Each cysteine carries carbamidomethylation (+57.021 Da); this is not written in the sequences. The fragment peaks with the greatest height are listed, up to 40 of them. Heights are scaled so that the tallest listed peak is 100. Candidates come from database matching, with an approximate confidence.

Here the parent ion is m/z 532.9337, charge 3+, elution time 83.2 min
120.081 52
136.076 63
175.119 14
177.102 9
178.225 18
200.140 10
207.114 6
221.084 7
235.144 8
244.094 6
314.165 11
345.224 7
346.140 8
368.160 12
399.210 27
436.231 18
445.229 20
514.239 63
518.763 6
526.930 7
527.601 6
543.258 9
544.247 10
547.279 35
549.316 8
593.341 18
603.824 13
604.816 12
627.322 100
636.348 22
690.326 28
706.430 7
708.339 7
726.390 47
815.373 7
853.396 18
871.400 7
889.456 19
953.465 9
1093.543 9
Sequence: QDFLGFYVLDSHR, confident
Molecular formula: C74H105N19O21 | Matched intensity: 79% | Backbone bonds with an ion: 10 of 12 | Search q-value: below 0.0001 | Measured neutral mass: 1595.779 Da | Stretches of unproven order: Q1-D2, S11-H12
Fragment matches:
- 627.322: y5
- 136.076: immonium Y
- 514.239: y4
- 120.081: immonium F
- 726.390: y6
- 547.279: y9^2+
- 690.326: b6-H2O
- 399.210: y3
- 445.229: y7^2+
- 889.456: y7
- 853.396: b7-H2O
- 436.231: y7-H2O^2+
- 175.119: y1
- 603.824: y10^2+
- 368.160: int(GFY)
- 314.165: y5^2+
- 544.247: b5-NH3
- 543.258: b5-H2O
- 1093.543: y9
- 871.400: b7
- 708.339: b6
- 526.930: prec-H2O^3+
- 518.763: y8^2+
- 244.094: b2

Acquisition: The digesting enzyme was trypsin. Fragmentation was carried out by HCD, with Orbitrap Fusion Lumos as the instrument.